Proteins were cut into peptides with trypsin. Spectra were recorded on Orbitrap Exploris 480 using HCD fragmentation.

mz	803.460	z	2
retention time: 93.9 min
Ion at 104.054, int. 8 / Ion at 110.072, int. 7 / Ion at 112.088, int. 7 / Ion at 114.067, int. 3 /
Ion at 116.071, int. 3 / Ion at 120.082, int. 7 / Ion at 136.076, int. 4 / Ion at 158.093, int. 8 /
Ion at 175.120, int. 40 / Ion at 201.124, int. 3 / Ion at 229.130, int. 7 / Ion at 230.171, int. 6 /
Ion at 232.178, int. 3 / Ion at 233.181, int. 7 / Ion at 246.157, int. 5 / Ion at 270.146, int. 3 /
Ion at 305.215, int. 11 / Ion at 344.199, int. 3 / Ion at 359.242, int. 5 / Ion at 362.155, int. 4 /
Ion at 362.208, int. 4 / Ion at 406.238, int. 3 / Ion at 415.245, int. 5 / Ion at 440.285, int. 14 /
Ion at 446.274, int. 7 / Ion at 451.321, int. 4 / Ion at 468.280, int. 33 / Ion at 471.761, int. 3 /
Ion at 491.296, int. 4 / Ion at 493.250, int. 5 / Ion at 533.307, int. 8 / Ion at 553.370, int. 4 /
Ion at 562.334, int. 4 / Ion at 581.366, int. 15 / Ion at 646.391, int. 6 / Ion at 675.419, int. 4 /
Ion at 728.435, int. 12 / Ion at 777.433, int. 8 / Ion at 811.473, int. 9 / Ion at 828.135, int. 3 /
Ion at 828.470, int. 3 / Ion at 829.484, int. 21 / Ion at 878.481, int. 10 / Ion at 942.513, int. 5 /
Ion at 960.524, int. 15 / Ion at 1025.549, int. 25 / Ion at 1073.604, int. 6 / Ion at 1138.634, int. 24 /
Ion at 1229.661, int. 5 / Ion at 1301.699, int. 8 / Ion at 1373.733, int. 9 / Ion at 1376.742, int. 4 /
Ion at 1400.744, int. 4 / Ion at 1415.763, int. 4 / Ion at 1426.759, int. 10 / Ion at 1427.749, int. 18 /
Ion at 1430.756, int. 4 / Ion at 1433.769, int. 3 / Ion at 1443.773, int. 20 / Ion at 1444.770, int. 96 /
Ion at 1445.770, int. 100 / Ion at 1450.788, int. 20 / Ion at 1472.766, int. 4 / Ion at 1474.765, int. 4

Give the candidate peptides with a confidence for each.
(tmtpro)-YIFTMLSSLAR (confident, 99%)

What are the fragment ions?
175.120	y1+
246.157	y2+
359.242	y3+
446.274	y4+
533.307	y5+
646.391	y6+
777.433	y7+
878.481	y8+
1025.549	y9+
1138.634	y10+
468.280	b1+
581.366	b2+
728.435	b3+
829.484	b4+
960.524	b5+
1073.604	b6+
158.093	y1-NH3+
229.130	y2-NH3+
811.473	b4-H2O+
942.513	b5-H2O+
1229.661	b8-H2O+
440.285	a1+
553.370	a2+
201.124	LS internal
344.199	IFT-H2O internal
362.208	IFT internal
493.250	IFTM internal
104.054	Imm-M
112.088	Imm-R-NH3
120.082	Imm-F
136.076	Imm-Y
305.215	tag ion

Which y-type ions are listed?
y1, y2, y3, y4, y5, y6, y7, y8, y9 and y10.

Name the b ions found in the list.
b1, b2, b3, b4, b5 and b6.

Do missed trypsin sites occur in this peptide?
The peptide contains none.

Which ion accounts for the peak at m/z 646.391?
Peak at m/z 646.391, assigned y6+: the last 6 residues (LSSLAR), charge 1+.